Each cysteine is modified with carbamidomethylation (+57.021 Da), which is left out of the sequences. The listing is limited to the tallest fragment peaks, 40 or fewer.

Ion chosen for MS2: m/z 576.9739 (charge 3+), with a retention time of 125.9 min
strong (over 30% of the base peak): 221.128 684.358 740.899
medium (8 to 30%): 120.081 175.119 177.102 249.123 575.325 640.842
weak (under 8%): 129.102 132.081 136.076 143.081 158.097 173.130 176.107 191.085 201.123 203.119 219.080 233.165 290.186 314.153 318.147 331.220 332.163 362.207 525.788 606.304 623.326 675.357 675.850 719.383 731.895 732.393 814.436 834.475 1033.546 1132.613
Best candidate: TFLSMVSNLLYERR
Estimated confidence: 0.99
Calculated monoisotopic mass: 1727.9029 Da | Share of listed intensity explained: 91% | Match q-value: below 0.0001 | Protein match: Proteasome subunit beta (NEMVEDRAFT_v1g99390, A7S085) | Taxon: Nematostella vectensis | Neutral mass: 1727.900 Da | Residues the ladder does not order: S7-L10, Y11-E12
Marked peaks: 120.081 = immonium F | 136.076 = immonium Y | 173.130 = int. LS-28 | 175.119 = y1 | 191.085 = int. SM-28 | 201.123 = int. LS | 219.080 = int. SM | 221.128 = a2 | 249.123 = b2 | 314.153 = int. LSM-18 | 318.147 = int. SMV | 331.220 = y2 | 332.163 = int. LSM | 362.207 = b3 | 525.788 = y8^2 | 575.325 = y9^2 | 606.304 = y4-17 | 623.326 = y4 | 640.842 = y10^2 | 675.357 = y11-18^2 | 675.850 = y11-17^2 | 684.358 = y11^2 | 719.383 = y5-17 | 731.895 = y12-18^2 | 732.393 = y12-17^2 | 740.899 = y12^2 | 814.436 = y13^2 | 1033.546 = y8-17 | 1132.613 = y9-17

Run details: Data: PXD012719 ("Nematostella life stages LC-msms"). Material from Nematostella vectensis was analysed. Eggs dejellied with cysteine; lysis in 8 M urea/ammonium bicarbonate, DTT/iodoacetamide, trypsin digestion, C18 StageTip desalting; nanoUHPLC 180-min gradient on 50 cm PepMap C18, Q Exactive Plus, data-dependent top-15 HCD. Digestion: trypsin. Ion dissociation was performed by HCD.